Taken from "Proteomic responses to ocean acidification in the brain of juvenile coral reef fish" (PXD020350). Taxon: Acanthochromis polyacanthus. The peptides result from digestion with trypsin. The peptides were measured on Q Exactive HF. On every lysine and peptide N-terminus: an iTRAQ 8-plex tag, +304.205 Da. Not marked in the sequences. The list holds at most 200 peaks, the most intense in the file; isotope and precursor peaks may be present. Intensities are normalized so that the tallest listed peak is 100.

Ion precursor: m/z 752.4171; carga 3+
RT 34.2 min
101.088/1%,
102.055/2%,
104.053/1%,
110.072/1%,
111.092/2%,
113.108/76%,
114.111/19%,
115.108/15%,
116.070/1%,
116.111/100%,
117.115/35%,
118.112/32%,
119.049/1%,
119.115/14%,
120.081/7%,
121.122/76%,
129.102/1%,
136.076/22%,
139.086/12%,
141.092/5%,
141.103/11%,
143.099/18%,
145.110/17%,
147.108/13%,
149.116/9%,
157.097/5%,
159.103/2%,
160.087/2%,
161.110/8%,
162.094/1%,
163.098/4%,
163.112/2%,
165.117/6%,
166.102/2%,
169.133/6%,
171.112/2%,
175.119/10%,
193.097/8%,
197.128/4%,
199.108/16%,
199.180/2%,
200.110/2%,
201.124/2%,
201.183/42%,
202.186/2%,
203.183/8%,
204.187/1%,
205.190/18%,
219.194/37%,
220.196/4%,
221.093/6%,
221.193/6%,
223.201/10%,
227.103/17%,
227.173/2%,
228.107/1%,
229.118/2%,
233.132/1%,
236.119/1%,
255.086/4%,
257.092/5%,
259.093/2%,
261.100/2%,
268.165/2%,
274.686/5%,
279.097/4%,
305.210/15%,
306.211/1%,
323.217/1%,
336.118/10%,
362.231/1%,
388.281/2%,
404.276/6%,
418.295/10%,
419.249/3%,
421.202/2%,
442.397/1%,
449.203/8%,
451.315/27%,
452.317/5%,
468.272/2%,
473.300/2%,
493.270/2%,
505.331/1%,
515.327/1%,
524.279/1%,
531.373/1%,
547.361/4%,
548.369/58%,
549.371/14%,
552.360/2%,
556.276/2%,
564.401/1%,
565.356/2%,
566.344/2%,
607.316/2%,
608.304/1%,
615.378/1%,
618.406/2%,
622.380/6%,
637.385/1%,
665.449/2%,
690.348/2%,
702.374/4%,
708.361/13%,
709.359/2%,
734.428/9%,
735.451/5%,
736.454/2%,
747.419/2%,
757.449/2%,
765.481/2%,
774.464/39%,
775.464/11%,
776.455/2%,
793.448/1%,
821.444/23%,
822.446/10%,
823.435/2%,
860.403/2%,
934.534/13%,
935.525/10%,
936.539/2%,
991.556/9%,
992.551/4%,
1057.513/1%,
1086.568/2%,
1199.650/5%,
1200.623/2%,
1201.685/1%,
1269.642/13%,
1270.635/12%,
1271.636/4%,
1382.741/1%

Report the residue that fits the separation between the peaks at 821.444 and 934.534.
Gap: 113.090 | Match: leucine or isoleucine (L/I) | Residue mass: 113.084

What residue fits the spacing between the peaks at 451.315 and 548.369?
The distance between the peaks is 97.054, which fits the residue mass of proline (P), 97.053.

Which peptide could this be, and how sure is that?
- GMNTLIGYDLVPEPK: 90%

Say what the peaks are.
102.055 Imm-E | 104.053 Imm-M | 113.108 reporter | 114.111 reporter | 115.108 reporter | 116.111 reporter | 117.115 reporter | 118.112 reporter | 119.115 reporter | 121.122 reporter | 136.076 Imm-Y | 274.686 y2++ | 305.210 intact tag | 306.211 intact tag 13C | 336.118 internal GYD | 362.231 b1 | 449.203 internal IGYD | 451.315 y1 | 452.317 y1 13C | 493.270 b2 | 548.369 y2 | 549.371 y2 13C | 607.316 b3 | 690.348 b4-H2O | 708.361 b4 | 709.359 b4 13C | 774.464 y4 | 775.464 y4 13C | 793.448 a5 | 821.444 b5 | 822.446 b5 13C | 934.534 b6 | 991.556 b7 | 992.551 b7 13C | 1269.642 b9 | 1270.635 b9 13C | 1271.636 b9 13C2 | 1382.741 b10

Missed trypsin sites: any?
No missed cleavages.

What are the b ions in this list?
b1, b2, b3, b4, b5, b6, b7, b9 and b10.